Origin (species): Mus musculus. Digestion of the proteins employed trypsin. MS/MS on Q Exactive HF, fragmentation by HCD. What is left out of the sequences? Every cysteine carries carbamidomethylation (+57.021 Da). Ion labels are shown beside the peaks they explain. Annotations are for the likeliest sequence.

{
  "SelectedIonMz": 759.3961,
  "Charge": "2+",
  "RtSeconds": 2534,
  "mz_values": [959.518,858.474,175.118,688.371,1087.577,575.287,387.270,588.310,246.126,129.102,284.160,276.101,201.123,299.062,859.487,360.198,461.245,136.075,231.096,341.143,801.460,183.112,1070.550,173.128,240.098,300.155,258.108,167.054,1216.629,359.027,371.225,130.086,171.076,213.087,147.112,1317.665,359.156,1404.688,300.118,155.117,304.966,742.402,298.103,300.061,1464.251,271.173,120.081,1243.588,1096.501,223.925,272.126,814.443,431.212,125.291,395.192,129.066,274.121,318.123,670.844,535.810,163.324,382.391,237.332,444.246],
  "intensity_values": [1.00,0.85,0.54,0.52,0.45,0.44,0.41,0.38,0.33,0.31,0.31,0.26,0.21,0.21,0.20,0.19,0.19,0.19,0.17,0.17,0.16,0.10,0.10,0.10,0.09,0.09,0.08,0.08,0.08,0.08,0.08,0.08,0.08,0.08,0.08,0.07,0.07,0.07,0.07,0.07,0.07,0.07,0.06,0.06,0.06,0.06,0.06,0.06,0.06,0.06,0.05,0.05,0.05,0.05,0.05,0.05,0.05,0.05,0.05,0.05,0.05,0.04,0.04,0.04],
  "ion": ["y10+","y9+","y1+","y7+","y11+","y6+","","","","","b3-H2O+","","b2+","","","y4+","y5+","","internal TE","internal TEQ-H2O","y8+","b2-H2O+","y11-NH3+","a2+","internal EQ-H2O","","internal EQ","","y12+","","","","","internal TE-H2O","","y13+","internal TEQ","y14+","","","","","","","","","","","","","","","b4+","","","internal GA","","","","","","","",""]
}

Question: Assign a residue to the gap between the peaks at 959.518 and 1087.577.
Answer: The spacing comes out at 128.059. That corresponds to glutamine (Q), residue mass 128.059.

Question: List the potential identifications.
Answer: LSTEQTGLLNTGGAR
How sure: almost certain

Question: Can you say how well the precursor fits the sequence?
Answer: Error in ppm: -4.5 (calculated m/z 759.3995).

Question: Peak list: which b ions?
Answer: b2 and b4.

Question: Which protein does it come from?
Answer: Predicted gene, 61617 (Gm61617, A0ABA7IXC7), residues 779 to 793.

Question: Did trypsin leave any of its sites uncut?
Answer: There are none.